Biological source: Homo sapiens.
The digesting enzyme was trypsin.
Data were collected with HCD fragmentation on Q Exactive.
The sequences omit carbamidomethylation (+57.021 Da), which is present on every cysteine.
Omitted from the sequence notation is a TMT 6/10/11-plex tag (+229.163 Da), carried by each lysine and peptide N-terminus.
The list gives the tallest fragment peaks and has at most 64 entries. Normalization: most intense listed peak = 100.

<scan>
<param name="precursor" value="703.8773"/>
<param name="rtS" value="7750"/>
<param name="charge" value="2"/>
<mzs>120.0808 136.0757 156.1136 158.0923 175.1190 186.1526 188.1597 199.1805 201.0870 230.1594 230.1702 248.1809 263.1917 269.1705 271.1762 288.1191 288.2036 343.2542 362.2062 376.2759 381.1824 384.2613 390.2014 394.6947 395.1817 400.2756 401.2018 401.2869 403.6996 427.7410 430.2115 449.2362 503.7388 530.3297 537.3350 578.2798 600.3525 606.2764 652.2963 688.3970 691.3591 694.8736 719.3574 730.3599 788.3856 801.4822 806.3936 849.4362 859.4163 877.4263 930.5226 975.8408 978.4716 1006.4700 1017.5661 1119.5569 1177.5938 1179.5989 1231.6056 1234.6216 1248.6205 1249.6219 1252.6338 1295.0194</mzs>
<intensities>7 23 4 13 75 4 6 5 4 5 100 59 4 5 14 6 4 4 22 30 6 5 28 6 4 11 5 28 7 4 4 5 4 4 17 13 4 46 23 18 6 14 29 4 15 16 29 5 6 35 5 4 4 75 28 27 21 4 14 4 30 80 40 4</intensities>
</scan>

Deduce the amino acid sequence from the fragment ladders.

The 2+ precursor ion, m/z 703.8773, has neutral mass 1405.740 Da.

Start at 19.018 (water plus a proton) and follow the y series from the C-terminus:
y1 175.1190: +156.1012 = R
y2 288.2036: +113.0846 = L/I
y3 401.2869: +113.0833 = L/I
y4 530.3297: +129.0428 = E
y6 688.3970: +158.0673 = a mass that would fit A + S, or G + T
y7 801.4822: +113.0852 = L/I
y8 930.5226: +129.0404 = E
y9 1017.5661: +87.0435 = S
The last y ion falls 389.18 short of MH+, which corresponds to C(+57.02) with the terminal +229.16

Series: b; read from: N-terminus; start: a proton (1.007):
b1 390.2014: +389.1941 = C(+57.02) with the terminal +229.16
b3 606.2764: +216.0750 = a mass that would fit D + T, or E + S
b4 719.3574: +113.0810 = L/I
b5 806.3936: +87.0362 = S
b6 877.4263: +71.0327 = A
b7 1006.4700: +129.0437 = E
b8 1119.5569: +113.0869 = L/I
Beyond the last b ion, up to the whole peptide (MH+, less water): 269.18 = a mass that would fit L/I + R

The matched peptide is CSEISAELIR, calculated mass 1405.744 Da. The steps do not tell L from I, so the letters chosen there are not shown by the ladders.

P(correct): 0.99
Fragment assignments: 158.09 (y(1)-NH3); 175.12 (y(1)); 201.09 (int(AE)); 230.17 (whole tag); 271.18 (y(2)-NH3); 288.12 (int(SAE)); 288.20 (y(2)); 362.21 (a(1)); 384.26 (y(3)-NH3); 390.20 (b(1)); 401.20 (int(EISA)); 401.29 (y(3)); 449.24 (a(2)); 530.33 (y(4)); 578.28 (a(3)); 606.28 (b(3)); 688.40 (y(6)); 694.87 (p-H2O++); 719.36 (b(4)); 788.39 (b(5)-H2O); 801.48 (y(7)); 806.39 (b(5)); 849.44 (a(6)); 859.42 (b(6)-H2O); 877.43 (b(6)); 930.52 (y(8)); 978.47 (a(7)); 1006.47 (b(7)); 1017.57 (y(9)); 1119.56 (b(8))